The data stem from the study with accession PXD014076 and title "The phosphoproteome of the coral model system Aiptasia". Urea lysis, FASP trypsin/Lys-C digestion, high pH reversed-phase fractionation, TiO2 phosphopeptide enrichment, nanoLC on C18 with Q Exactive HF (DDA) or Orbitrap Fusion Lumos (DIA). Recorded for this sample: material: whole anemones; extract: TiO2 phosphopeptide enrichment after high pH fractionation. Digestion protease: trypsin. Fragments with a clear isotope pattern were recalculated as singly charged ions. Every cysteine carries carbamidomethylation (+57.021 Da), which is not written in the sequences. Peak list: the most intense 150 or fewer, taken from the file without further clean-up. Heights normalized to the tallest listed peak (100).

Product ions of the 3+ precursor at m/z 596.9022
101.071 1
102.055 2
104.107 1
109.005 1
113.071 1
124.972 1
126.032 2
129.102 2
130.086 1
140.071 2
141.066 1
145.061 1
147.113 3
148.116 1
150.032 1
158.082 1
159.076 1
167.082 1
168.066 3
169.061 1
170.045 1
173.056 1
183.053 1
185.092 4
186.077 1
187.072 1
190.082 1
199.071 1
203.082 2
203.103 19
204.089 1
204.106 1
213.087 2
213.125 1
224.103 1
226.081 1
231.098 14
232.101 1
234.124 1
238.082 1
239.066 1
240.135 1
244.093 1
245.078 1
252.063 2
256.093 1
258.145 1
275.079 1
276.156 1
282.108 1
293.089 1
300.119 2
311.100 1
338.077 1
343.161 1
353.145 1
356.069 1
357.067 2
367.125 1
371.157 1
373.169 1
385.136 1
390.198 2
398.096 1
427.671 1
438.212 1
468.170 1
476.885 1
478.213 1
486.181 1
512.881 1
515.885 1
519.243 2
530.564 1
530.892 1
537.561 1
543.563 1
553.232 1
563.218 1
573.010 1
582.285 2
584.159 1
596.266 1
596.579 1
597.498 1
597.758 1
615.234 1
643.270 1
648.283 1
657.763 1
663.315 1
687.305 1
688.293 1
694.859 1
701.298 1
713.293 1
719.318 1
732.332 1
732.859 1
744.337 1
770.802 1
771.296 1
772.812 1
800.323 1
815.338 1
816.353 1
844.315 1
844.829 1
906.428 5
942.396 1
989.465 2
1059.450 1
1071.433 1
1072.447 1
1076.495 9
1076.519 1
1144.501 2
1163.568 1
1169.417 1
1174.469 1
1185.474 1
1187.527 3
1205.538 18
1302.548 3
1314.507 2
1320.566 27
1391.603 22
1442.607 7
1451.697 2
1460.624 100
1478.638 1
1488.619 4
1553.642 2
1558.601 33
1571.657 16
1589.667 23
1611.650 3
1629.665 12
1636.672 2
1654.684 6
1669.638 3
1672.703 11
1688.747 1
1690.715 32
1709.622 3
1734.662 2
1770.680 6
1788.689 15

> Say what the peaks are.
147.113 [y(1)] | 276.156 [y(2)] | 390.198 [y(3)] | 519.243 [y(4)] | 648.283 [y(5)] | 719.318 [y(6)] | 438.212 [y(7)++] | 989.465 [y(8)] | 1076.495 [y(9)] | 1205.538 [y(10)] | 1320.566 [y(11)] | 1391.603 [y(12)] | 1558.601 [y(13)] | 563.218 [y(14)+++] | 231.098 [b(2)] | 398.096 [b(3)] | 584.159 [b(5)] | 129.102 [y(1)-H2O] | 130.086 [y(1)-NH3] | 258.145 [y(2)-H2O] | 373.169 [y(3)-NH3] | 1187.527 [y(10)-H2O] | 1302.548 [y(11)-H2O] | 687.305 [y(12)-H2O++] | 1460.624 [y(13)-H3PO4] | 770.802 [y(13)-H2O++] | 1589.667 [y(14)-H3PO4] | 1669.638 [y(14)-H2O] | 213.087 [b(2)-H2O] | 300.119 [b(3)-H3PO4] | 371.157 [b(4)-H3PO4] | 486.181 [b(5)-H3PO4] | 772.812 [b(14)-H3PO4++] | 203.103 [a(2)] | 1788.689 [parent] | 159.076 [internal AD-CO] | 187.072 [internal AD] | 226.081 [internal EN-H2O] | 244.093 [internal EN] | 245.078 [internal DE] | 102.055 [imm. E] | 148.116 [y(1) 13C] | 204.106 [a(2) 13C] | 232.101 [b(2) 13C]

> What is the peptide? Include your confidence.
TES[Phospho]ADESNRAEENEK, probability 0.90; else T[Phospho]ESADESNRAEENEK, probability 0.05
The fragments leave the site open.